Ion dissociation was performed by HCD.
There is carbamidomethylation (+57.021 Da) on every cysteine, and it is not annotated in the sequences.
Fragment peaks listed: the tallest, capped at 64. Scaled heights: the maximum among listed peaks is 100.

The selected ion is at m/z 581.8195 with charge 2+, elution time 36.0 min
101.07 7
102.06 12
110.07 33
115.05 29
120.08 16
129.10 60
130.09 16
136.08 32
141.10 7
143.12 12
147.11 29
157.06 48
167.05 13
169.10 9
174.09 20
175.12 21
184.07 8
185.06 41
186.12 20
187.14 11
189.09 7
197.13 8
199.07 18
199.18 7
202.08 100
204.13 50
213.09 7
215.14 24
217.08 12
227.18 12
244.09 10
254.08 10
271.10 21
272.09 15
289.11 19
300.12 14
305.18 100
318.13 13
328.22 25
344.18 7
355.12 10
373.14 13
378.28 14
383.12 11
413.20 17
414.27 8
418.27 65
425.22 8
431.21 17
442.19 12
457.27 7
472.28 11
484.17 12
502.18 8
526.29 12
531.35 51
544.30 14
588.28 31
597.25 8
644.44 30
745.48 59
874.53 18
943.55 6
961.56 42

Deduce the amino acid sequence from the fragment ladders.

Taking the precursor at m/z 581.8195 with its charge of 2+, we get a neutral mass of 1161.624 Da.

y series read C-terminus first; origin at water plus a proton (19.018):
y1 147.11: +128.09 = K
y2 204.13: +57.02 = G
y3 305.18: +101.05 = T
y4 418.27: +113.09 = L/I
y5 531.35: +113.08 = L/I
y6 644.44: +113.09 = L/I
y7 745.48: +101.04 = T
y8 874.53: +129.05 = E
y9 961.56: +87.03 = S
Subtracting the last y ion from MH+: 201.07 = a gap that may be N + S (this step gives no order)

b ladder, starting at 1.007 for a proton, read from the N-terminus:
b2 202.08: +201.07 = a gap that may be N + S (this step gives no order)
b3 289.11: +87.03 = S

So far the sequence reads [201.07 Da]SETLLLTGK, with masses in place of the unread parts. I and L are not distinguished.

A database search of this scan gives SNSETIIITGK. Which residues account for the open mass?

201.07: SN, 201.075 by calculation
The peptide's calculated mass is 1161.624 Da.

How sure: 0.99
Interpreted peaks:
| m/z | ion |
|---|---|
| 147.11 | y1 |
| 204.13 | y2 |
| 305.18 | y3 |
| 418.27 | y4 |
| 531.35 | y5 |
| 644.44 | y6 |
| 745.48 | y7 |
| 874.53 | y8 |
| 961.56 | y9 |
| 202.08 | b2 |
| 289.11 | b3 |
| 129.10 | y1-18 |
| 130.09 | y1-17 |
| 186.12 | y2-18 |
| 943.55 | y9-18 |
| 472.28 | y9-18^2 |
| 184.07 | b2-18 |
| 185.06 | b2-17 |
| 271.10 | b3-18 |
| 272.09 | b3-17 |
| 502.18 | b5-17 |
| 174.09 | a2 |
| 187.14 | internal TI-28 |
| 189.09 | internal SE-28 |
| 197.13 | internal TI-18 |
| 199.07 | internal SE-18 |
| 199.18 | internal II-28 |
| 215.14 | internal TI |
| 217.08 | internal SE |
| 227.18 | internal II |
| 300.12 | internal SET-18 |
| 318.13 | internal SET |
| 328.22 | internal TII |
| 344.18 | internal ETI |
| 431.21 | internal SETI |
| 457.27 | internal ETII |
| 102.06 | immonium E |